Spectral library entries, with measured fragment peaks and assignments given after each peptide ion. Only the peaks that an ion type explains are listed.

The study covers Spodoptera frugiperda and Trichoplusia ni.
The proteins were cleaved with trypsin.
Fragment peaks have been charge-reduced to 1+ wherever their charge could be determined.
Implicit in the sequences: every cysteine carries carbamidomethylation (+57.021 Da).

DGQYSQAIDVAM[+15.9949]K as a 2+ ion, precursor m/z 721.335
129.103 27 y1-H2O+
136.076 45 imm(Y)
145.061 16 a2+
147.113 32 y1+
173.056 34 b2+
283.104 29 b3-H2O+
294.147 44 y2+
301.115 100 b3+
365.186 57 y3+
464.180 18 b4+
464.255 25 y4+
571.276 30 y10++
579.282 48 y5+
692.364 28 y6+
699.407 20 y7-CH4SO+
763.407 45 y7+
874.437 15 y8-NH3+
891.455 15 y8+
978.494 61 y9+
1141.556 36 y10+
Reliability: near certain, 99%